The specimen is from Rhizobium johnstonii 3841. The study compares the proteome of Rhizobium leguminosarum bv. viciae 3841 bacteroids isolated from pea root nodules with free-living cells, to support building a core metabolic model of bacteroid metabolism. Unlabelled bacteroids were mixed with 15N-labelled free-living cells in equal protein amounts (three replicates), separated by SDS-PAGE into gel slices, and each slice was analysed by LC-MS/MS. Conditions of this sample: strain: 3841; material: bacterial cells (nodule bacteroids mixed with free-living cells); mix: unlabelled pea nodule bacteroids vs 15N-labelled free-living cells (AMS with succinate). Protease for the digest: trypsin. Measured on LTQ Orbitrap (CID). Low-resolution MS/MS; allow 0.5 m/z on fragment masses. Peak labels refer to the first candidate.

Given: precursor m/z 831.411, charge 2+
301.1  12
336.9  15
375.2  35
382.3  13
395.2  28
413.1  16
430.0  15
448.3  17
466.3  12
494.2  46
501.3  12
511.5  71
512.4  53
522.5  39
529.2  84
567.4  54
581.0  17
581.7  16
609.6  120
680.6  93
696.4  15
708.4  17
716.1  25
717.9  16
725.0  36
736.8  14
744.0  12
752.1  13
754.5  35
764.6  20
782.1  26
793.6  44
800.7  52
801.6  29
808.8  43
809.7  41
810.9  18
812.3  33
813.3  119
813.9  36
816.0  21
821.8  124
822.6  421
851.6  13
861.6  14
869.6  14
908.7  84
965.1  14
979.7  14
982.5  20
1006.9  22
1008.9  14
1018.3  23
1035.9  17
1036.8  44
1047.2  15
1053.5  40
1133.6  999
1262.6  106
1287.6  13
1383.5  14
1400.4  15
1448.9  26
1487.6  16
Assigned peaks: 375.2 (y3 +LSR); 522.5 (y4 +F); 609.6 (y5 +S); 680.6 (y6 +A); 793.6 (y7 +I); 908.7 (y8 +D); 1133.6 (y11 +PGA); 567.4 (y11²⁺); 1262.6 (y12 +E); 1448.9 (y14 +GE); 725.0 (y14²⁺); 782.1 (y15²⁺ +N); 529.2 (b5); 754.5 (b8 +PGA); 1053.5 (b11 +DIA); 716.1 (y14-H2O²⁺); 511.5 (b5-H2O); 822.6 (precursor-H2O²⁺)
Assignment: VNGEEPGADIASFLSR
Match confidence: confident
PTMs: none | Molecular formula: C71H112N20O26 | Calculated mass: 1660.8057 Da | Share of listed intensity explained: 67% | Bonds covered: 10 of 15 | From protein: Universal stress related protein (RL1868, Q1MI48) | Neutral mass: 1660.807 Da | Residues the ladder does not order: G3-E4, P6-A8, L14-R16